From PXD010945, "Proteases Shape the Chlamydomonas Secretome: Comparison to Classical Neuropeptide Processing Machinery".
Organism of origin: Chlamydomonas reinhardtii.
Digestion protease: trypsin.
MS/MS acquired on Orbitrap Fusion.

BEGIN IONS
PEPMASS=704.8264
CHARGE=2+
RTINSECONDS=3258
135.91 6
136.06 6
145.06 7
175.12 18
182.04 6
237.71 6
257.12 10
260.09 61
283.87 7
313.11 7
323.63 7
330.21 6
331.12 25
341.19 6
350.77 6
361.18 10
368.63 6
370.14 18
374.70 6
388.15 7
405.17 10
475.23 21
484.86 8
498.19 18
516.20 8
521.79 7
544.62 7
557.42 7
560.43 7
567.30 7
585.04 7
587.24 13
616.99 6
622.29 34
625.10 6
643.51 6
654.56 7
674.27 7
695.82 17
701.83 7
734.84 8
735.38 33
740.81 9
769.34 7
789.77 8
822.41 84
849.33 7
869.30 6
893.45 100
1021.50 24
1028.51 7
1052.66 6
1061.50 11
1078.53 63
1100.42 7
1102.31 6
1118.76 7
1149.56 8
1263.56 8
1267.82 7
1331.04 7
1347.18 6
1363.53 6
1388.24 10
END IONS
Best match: SGDAGQASLFNGER, 99%
Elemental formula: C57H89N19O23 | Calculated monoisotopic mass: 1407.6379 Da | Precursor mass error: +0.3 ppm | Explained intensity: 69% | Bonds covered: 11 of 13 | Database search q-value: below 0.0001 | From protein: Corrinoid adenosyltransferase MMAB (CHLRE_01g005850v5, A0A2K3E513) | Residues: 7-20 | Observed mass: 1407.638 Da | Order taken from the database: S1-G2, G12-E13
Assignments:
175.12: y1
361.18: y3
475.23: y4
622.29: y5
735.38: y6
822.41: y7
893.45: y8
1021.50: y9
1078.53: y10
1149.56: y11
145.06: b2
260.09: b3
331.12: b4
388.15: b5
516.20: b6
587.24: b7
674.27: b8
1061.50: y10-NH3
313.11: b4-H2O
370.14: b5-H2O
498.19: b6-H2O
769.34: b9-H2O
695.82: precursor-H2O++
257.12: int. AGQ